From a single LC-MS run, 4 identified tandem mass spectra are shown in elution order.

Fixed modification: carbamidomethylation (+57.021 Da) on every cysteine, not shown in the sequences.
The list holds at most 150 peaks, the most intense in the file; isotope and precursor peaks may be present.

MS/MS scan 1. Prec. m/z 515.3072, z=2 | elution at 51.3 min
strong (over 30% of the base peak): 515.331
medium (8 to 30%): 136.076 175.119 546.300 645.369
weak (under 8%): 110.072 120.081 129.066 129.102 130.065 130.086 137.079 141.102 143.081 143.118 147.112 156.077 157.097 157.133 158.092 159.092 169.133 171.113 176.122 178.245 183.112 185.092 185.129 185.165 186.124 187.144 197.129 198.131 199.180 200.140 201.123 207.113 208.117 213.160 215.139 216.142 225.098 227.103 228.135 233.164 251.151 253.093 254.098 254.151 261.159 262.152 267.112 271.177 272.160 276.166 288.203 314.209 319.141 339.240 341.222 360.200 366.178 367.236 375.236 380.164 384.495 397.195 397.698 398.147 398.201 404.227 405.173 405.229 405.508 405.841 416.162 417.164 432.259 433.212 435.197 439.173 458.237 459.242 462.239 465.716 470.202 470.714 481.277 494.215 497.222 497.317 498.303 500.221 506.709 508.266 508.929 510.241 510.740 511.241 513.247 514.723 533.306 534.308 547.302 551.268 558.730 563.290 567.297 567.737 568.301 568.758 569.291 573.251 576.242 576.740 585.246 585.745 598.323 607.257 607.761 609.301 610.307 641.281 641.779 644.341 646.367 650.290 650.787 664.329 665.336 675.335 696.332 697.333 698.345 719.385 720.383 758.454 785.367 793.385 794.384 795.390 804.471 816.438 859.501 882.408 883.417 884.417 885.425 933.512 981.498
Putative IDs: {"GITLVLNGSR": "confident, 99%"}
Modified residues: none
Order not fixed by the main ion series: G1-I2, N7-G8
Ions assigned:
- 143.12: a2+
- 158.09: y1-NH3+
- 171.11: b2+
- 175.12: y1+
- 176.12: y1+ 13C
- 254.15: b3-H2O+
- 262.15: y2+
- 272.16: b3+
- 314.21: TLV internal
- 367.24: b4-H2O+
- 433.21: y4+
- 546.30: y5+
- 547.30: y5+ 13C
- 645.37: y6+
- 646.37: y6+ 13C
- 758.45: y7+
- 859.50: y8+

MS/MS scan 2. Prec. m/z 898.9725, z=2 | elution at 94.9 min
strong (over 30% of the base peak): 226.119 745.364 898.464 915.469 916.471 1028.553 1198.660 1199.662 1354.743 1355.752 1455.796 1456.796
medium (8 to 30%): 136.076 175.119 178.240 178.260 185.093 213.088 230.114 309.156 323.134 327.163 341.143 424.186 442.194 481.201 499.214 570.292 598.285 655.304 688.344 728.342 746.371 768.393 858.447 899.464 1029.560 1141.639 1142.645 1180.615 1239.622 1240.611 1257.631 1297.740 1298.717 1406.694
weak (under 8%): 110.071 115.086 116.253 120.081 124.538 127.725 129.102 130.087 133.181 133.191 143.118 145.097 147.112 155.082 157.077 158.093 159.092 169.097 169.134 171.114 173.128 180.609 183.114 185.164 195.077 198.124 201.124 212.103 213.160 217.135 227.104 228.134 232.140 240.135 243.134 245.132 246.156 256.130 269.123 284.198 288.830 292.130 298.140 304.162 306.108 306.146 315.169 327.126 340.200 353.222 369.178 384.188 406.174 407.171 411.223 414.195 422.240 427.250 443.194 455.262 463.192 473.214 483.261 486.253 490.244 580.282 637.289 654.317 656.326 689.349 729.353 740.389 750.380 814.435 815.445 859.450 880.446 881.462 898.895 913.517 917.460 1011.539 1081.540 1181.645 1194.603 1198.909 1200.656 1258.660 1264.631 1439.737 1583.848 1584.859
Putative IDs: {"DPQTGVGLIGIGPTWER at M+1": "confident, 99%"}
Modified residues: none
Order not fixed by the main ion series: D1-P2, P13-T14
Ions assigned:
- 143.12: GL-CO internal
- 155.08: GP internal
- 158.09: y1-NH3+
- 159.09: imm. W
- 171.11: GL internal
- 175.12: y1+
- 185.09: a2+
- 195.08: b2-H2O+
- 198.12: PQ-CO internal
- 212.10: QT-H2O internal
- 213.09: b2+
- 226.12: PQ internal
- 228.13: GIG internal
- 230.11: QT internal
- 256.13: GPT internal
- 284.20: GLI internal
- 304.16: y2+
- 315.17: TGVG internal
- 323.13: b3-H2O+
- 341.14: b3+
- 384.19: PQTG internal
- 414.20: a4+
- 424.19: b4-H2O+
- 442.19: b4+
- 443.19: b4+ 13C
- 473.21: y3-NH3+
- 481.20: b5-H2O+
- 490.24: y3+
- 499.21: b5+
- 570.29: a6+
- 598.29: b6+
- 637.29: b7-H2O+
- 655.30: b7+
- 688.34: y5+
- 689.35: y5+ 13C
- 728.34: y6-NH3+
- 740.39: a8+
- 745.36: y6+
- 746.37: y6+ 13C
- 750.38: b8-H2O+
- 768.39: b8+
- 858.45: y7+
- 859.45: y7+ 13C
- 881.46: b9+
- 915.47: y8+
- 916.47: y8+ 13C
- 1011.54: y9-NH3+
- 1028.55: y9+
- 1029.56: y9+ 13C
- 1141.64: y10+
- 1142.65: y10+ 13C
- 1181.65: y11-NH3+
- 1198.66: y11+
- 1199.66: y11+ 13C
- 1200.66: y11+ 13C2
- 1297.74: y12+
- 1354.74: y13+
- 1355.75: y13+ 13C
- 1455.80: y14+
- 1456.80: y14+ 13C
- 1583.85: y15+
- 1584.86: y15+ 13C

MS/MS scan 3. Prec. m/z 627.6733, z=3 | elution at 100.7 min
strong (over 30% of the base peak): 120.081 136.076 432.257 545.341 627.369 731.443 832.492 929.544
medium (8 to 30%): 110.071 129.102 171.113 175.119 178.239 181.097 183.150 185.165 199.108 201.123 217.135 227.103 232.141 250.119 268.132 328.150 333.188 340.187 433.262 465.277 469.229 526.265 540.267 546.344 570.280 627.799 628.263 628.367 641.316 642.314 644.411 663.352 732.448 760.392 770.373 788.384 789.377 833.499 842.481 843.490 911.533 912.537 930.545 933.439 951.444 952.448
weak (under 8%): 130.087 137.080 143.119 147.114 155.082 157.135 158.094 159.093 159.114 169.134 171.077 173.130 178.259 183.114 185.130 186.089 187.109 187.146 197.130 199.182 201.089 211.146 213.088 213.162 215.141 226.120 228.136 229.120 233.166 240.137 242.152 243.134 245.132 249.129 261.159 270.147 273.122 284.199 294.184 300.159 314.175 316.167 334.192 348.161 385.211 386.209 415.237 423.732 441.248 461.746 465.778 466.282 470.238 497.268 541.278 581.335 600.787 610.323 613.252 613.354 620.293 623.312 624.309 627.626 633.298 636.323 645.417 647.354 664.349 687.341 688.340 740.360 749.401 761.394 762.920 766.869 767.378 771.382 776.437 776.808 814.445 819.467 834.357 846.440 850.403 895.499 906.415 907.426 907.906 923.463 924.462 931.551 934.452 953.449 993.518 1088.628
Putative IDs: {"TPELEAFYPTSVLVTGR at M+1": "fairly confident, 90%"}
Modified residues: none
Order not fixed by the main ion series: T1-P2, L4-E5
Ions assigned:
- 120.08: imm. F
- 136.08: imm. Y
- 137.08: imm. Y 13C
- 158.09: y1-NH3+
- 159.11: SV-CO internal
- 171.11: a2+
- 173.13: VT-CO internal
- 175.12: y1+
- 181.10: b2-H2O+
- 183.11: VT-H2O internal
- 185.17: VL-CO internal
- 187.11: SV internal
- 199.11: b2+
- 201.09: EA internal
- 201.12: VT internal
- 213.16: VL internal
- 215.14: EL-CO internal
- 227.10: PE internal
- 232.14: y2+
- 243.13: EL internal
- 300.16: a3+
- 328.15: b3+
- 333.19: y3+
- 334.19: y3+ 13C
- 340.19: PEL internal
- 385.21: PTSV internal
- 432.26: y4+
- 433.26: y4+ 13C
- 465.28: y9++
- 465.78: y9++ 13C
- 466.28: y9++ 13C2
- 469.23: PELE internal
- 540.27: PELEA internal
- 545.34: y5+
- 546.34: y5+ 13C
- 570.28: b5+
- 641.32: b6+
- 642.31: b6+ 13C
- 644.41: y6+
- 645.42: y6+ 13C
- 687.34: PELEAF internal
- 688.34: PELEAF internal 13C
- 731.44: y7+
- 732.45: y7+ 13C
- 760.39: a7+
- 761.39: a7+ 13C
- 770.37: b7-H2O+
- 771.38: b7-H2O+ 13C
- 788.38: b7+
- 832.49: y8+
- 833.50: y8+ 13C
- 911.53: y9-H2O+
- 912.54: y9-H2O+ 13C
- 929.54: y9+
- 930.55: y9+ 13C
- 931.55: y9+ 13C2
- 933.44: b8-H2O+
- 951.44: b8+
- 952.45: b8+ 13C
- 953.45: b8+ 13C2

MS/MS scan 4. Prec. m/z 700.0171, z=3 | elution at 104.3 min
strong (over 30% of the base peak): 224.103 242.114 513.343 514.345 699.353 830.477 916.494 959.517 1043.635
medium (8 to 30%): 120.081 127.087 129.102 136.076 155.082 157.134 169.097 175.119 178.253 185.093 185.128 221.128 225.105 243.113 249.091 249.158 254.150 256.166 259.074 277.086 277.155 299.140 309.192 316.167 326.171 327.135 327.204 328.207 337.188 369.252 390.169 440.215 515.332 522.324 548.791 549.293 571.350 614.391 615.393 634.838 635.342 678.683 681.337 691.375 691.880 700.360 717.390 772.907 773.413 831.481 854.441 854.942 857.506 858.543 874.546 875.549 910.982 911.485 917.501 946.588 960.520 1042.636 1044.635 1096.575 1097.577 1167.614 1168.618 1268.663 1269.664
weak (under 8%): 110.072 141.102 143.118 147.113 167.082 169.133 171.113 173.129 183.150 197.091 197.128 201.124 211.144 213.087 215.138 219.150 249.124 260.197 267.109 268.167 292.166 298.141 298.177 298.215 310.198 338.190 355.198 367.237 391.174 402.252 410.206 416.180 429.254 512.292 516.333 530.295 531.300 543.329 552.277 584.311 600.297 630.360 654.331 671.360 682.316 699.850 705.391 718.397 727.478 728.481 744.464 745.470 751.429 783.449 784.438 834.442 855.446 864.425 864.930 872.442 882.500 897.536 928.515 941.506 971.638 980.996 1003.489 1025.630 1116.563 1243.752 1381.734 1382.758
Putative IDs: {"M(+15.99)ELYYLTAHELSDLLNR at M+1": "confident, 99%"}
Modified residues: oxidation on M1
Order not fixed by the main ion series: M1-E2, L14-N16
Ions assigned:
- 110.07: imm. H
- 136.08: imm. Y
- 175.12: y1+
- 213.09: b2-CH4SO+
- 249.09: a2+
- 259.07: b2-H2O+
- 277.09: b2+
- 326.17: b3-CH4SO+
- 390.17: b3+
- 391.17: b3+ 13C
- 515.33: y4+
- 516.33: y4+ 13C
- 548.79: y9++
- 549.29: y9++ 13C
- 584.31: y10++
- 630.36: y5+
- 634.84: y11++
- 635.34: y11++ 13C
- 691.38: y12++
- 691.88: y12++ 13C
- 717.39: y6+
- 718.40: y6+ 13C
- 772.91: y13++
- 773.41: y13++ 13C
- 830.48: y7+
- 831.48: y7+ 13C
- 854.44: y14++
- 854.94: y14++ 13C
- 855.45: y14++ 13C2
- 910.98: y15++
- 911.49: y15++ 13C
- 941.51: y8-H2O+
- 959.52: y8+
- 960.52: y8+ 13C
- 1096.58: y9+
- 1097.58: y9+ 13C
- 1167.61: y10+
- 1168.62: y10+ 13C
- 1268.66: y11+
- 1269.66: y11+ 13C
- 1381.73: y12+

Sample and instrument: The sample analysed here came from Moorella thermoacetica ATCC 39073. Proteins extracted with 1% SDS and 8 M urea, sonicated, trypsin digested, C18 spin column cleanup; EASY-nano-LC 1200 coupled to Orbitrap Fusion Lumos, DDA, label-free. Sample conditions: strain: ATCC 39073. Protein digestion was performed with trypsin. Fragment spectra were generated by HCD and measured on Orbitrap Fusion Lumos.